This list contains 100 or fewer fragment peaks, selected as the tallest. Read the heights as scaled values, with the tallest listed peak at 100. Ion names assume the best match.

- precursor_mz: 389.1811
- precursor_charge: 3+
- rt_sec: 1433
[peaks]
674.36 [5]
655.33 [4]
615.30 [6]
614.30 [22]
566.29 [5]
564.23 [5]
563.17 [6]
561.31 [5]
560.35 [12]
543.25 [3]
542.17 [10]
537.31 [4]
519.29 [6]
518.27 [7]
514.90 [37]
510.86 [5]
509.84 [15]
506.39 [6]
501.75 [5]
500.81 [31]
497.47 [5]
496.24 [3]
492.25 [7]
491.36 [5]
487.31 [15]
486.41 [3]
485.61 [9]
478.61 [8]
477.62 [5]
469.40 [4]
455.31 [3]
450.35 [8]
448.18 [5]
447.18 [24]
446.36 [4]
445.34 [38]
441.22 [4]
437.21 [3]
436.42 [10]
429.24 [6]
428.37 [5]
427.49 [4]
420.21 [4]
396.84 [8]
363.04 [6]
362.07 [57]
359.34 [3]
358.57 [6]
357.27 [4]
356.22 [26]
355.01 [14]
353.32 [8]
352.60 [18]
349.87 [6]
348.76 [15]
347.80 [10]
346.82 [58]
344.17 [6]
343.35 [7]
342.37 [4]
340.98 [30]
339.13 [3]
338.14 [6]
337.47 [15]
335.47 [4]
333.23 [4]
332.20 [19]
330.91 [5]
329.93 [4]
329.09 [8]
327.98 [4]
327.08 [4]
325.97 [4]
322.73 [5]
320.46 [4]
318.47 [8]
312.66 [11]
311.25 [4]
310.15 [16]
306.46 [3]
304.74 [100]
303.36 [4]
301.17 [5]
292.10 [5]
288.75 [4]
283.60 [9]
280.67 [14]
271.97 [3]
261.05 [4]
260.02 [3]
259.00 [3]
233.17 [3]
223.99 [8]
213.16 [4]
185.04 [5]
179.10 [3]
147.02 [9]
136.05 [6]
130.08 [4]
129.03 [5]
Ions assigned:
  147.02 y1
  310.15 y2
  447.18 y3
  560.35 y4
  280.67 y4^2+
  674.36 y5
  445.34 y7^2+
  509.84 y8^2+
  492.25 b4
  136.05 imm. Y
  448.18 y3 13C
  561.31 y4 13C
Shortlist:
1. M(+15.99)ENTNLHYK	near certain
Mods: oxidation on M1; Formula: C49H76N14O17S; Bonds covered: 7 of 8; Order not shown by the fragments: N3-T4

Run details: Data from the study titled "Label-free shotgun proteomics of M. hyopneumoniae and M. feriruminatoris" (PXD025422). The study's record names Mesomycoplasma hyopneumoniae 232 and Mycoplasma feriruminatoris. Peptides were produced with trypsin as the protease. Fragmentation was carried out by CID, with LTQ Orbitrap Velos as the instrument. MS2 resolution: low (0.5 m/z tolerance).